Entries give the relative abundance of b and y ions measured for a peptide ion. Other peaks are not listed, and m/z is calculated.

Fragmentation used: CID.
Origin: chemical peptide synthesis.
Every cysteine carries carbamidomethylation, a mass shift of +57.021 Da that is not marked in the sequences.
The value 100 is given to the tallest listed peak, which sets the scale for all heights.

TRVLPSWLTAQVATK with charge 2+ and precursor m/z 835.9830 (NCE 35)
	248.160|11 y2
	258.156|11 b2
	319.198|26 y3
	357.224|9 b3
	416.250|1 y8^2
	418.266|26 y4
	420.740|5 b7^2
	470.309|66 b4
	477.282|13 b8^2
	509.290|3 y9^2
	527.806|32 b9^2
	546.325|16 y5
	563.324|24 b10^2
	567.361|11 b5
	601.332|4 y11^2
	617.362|25 y6
	627.354|27 b11^2
	654.393|21 b6
	676.888|46 b12^2
	707.409|3 y13^2
	712.406|16 b13^2
	718.409|38 y7
	762.930|22 b14^2
	785.459|12 y14^2
	831.493|1 y8
	840.473|33 b7
	953.557|83 b8
	1017.573|15 y9
	1054.604|52 b9
	1104.605|7 y10
	1125.641|63 b10
	1201.658|94 y11
	1253.700|84 b11
	1314.742|16 y12
	1352.769|100 b12
	1413.810|20 y13
	1423.806|94 b13
	1524.853|47 b14

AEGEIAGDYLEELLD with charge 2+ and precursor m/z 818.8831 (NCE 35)
	247.129|10 y2
	258.108|1 b3
	360.213|4 y3
	387.151|7 b4
	489.255|14 y4
	500.235|11 b5
	571.272|20 b6
	618.298|17 y5
	628.294|10 b7
	731.382|32 y6
	743.321|52 b8
	894.445|19 y7
	906.384|21 b9
	1009.472|4 y8
	1019.468|30 b10
	1066.494|19 y9
	1137.531|26 y10
	1148.511|34 b11
	1250.615|10 y11
	1277.553|66 b12
	1379.658|1 y12
	1390.637|100 b13

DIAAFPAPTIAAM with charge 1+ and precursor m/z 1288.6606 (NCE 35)
	371.193|1 b4
	405.217|1 y4
	506.264|1 y5
	518.261|2 b5
	603.317|32 y6
	615.314|1 b6
	674.354|1 y7
	686.351|5 b7
	771.407|100 y8
	783.404|1 b8
	884.451|5 b9
	918.475|47 y9
	989.512|15 y10
	997.535|34 b10
	1060.550|10 y11
	1068.572|31 b11
	1139.609|42 b12
	1173.634|1 y12

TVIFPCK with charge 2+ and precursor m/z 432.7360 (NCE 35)
	147.113|1 y1
	201.123|36 b2
	276.136|1 y4^2
	307.143|1 y2
	314.207|9 b3
	332.678|5 y5^2
	382.212|1 y6^2
	404.196|9 y3
	461.276|3 b4
	551.265|17 y4
	558.329|1 b5
	664.349|100 y5
	718.359|1 b6
	763.417|1 y6